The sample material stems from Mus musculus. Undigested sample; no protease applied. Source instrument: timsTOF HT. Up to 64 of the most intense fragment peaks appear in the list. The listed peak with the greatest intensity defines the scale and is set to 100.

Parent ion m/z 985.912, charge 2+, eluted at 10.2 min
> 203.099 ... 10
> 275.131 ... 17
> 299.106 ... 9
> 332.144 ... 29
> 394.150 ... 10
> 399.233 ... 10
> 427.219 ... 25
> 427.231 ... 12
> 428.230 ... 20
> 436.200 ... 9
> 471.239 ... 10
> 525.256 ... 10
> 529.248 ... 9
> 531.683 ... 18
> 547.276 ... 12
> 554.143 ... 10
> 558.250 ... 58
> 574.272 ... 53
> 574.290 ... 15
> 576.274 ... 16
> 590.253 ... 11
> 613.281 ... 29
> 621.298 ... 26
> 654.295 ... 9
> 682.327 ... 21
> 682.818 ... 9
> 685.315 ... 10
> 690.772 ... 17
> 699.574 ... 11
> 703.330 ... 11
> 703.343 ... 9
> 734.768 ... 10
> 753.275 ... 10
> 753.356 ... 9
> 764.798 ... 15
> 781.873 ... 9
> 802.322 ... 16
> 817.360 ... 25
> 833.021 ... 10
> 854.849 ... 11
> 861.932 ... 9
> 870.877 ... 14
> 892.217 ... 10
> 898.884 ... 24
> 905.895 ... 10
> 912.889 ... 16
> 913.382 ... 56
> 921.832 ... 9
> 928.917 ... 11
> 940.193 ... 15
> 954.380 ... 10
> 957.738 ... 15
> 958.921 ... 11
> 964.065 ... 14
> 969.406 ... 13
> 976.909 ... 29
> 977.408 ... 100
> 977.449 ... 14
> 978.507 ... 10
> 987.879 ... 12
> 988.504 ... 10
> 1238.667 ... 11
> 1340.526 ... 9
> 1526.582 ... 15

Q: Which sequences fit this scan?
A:
1. TETIEGADAEDGHSPGEQQ, 99%

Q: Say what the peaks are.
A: 977.408 is prec-NH3++; 558.250 is y5; 574.272 is b5; 332.144 is b3; 613.281 is b6-H2O; 976.909 is prec-H2O++; 427.219 is b4-H2O; 817.360 is b8; 275.131 is y2; 690.772 is y14-NH3++; 912.889 is b18++; 1526.582 is y15; 870.877 is y17++; 203.099 is a2; 954.380 is y9; 1340.526 is y13

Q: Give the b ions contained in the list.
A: b3, b5, b8 and b18.

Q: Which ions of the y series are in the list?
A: y2, y5, y9, y13, y15 and y17.